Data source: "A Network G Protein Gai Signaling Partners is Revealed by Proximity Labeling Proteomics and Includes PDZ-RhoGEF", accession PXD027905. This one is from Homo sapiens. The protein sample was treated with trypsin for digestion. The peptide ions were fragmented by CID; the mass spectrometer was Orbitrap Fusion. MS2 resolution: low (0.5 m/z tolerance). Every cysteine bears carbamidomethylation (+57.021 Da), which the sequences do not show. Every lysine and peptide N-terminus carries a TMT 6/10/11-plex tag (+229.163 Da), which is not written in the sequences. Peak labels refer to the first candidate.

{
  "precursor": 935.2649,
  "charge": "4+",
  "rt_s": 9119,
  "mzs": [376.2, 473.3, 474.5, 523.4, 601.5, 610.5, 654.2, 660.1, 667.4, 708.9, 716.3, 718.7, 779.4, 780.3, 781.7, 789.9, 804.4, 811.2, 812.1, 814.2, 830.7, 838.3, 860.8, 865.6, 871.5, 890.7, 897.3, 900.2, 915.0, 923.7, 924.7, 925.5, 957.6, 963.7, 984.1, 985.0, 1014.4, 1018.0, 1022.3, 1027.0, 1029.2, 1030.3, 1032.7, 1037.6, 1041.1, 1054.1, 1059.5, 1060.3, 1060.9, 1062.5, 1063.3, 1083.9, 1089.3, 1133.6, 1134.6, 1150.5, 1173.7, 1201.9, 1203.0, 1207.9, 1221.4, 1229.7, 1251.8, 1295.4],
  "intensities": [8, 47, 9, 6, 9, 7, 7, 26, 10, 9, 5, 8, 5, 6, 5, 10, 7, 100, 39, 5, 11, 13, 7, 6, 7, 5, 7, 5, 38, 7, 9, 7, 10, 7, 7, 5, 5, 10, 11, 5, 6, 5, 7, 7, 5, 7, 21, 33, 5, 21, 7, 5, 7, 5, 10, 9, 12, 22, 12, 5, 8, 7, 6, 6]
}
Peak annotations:
376.2: y1
473.3: y2
474.5: y2 iso1
601.5: y3
780.3: b6
811.2: b15 2+
915.0: b17-H2O 2+
1037.6: b9
1059.5: y16 2+
1062.5: b19 2+
1150.5: b10
1201.9: y19 2+
Rank 1: SAASYALGSISVGNLPEYLPFVLQEITSQPK
Posterior probability: 90%
Close rivals: none close
Elemental formula: C166[13C]8H275N37[15N]2O51; Precursor error: -0.8 ppm; Share of listed intensity explained: 40%; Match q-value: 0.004; Species: Homo sapiens; Observed mass: 3737.030 Da; Order taken from the database: S1-A6, L7-S9, S11-V12, G13-L15, P16-L19, P20-S28